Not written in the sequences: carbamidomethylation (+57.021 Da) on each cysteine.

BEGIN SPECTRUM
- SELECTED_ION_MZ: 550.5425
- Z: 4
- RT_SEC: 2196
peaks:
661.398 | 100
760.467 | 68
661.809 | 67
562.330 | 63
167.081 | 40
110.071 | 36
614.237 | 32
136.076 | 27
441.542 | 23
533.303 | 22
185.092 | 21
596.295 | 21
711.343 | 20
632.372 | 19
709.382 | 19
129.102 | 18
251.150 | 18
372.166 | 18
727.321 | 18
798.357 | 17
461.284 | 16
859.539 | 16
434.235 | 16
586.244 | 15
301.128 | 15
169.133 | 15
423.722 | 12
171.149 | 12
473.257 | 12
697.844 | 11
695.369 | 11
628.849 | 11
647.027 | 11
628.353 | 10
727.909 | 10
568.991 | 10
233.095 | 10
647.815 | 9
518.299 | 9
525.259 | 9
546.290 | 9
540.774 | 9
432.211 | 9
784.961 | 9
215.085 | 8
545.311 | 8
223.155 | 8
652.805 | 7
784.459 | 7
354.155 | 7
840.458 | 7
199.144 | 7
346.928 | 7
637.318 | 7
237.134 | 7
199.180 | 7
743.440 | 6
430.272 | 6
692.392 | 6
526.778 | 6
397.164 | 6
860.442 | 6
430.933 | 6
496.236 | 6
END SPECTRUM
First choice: EMAYHLAKMGAHVVVTARSK
Probability: 99%
Modifications: none
Theoretical neutral mass: 2198.1452 Da
Precursor mass error: -2.0 ppm
Share of listed intensity explained: 65%
Source protein: 11-beta-hydroxysteroid dehydrogenase 1 (HSD11B1, P28845)
Taxon: Homo sapiens
Measured neutral mass: 2198.141 Da
Order taken from the database: E1-M2, A3-Y4, M9-H12, A17-K20
Ions assigned:
m/z 461.284: y4
m/z 562.330: y5
m/z 661.398: y6
m/z 760.467: y7
m/z 859.539: y8
m/z 430.272: y8++
m/z 628.353: y12++
m/z 692.392: y13++
m/z 727.909: y14++
m/z 784.459: y15++
m/z 568.991: y16+++
m/z 647.027: y18+++
m/z 129.102: y1-H2O
m/z 545.311: y5-NH3
m/z 743.440: y7-NH3
m/z 614.237: b5-H2O
m/z 727.321: b6-H2O
m/z 798.357: b7-H2O
m/z 661.809: b12-H2O++
m/z 711.343: b13-H2O++
m/z 233.095: a2
m/z 546.290: precursor-NH3++++
m/z 171.149: internal VV-CO
m/z 199.144: internal VV
m/z 223.155: internal HL-CO
m/z 237.134: internal HV
m/z 251.150: internal HL
m/z 301.128: internal YH
m/z 372.166: internal AYH
m/z 397.164: internal MGAH
m/z 110.071: imm(H)
m/z 136.076: imm(Y)
m/z 628.849: y12++ isotope
m/z 784.961: y15++ isotope

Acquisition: The sample was sourced from Homo sapiens. enzyme=trypsin. Fragment ions were generated by HCD.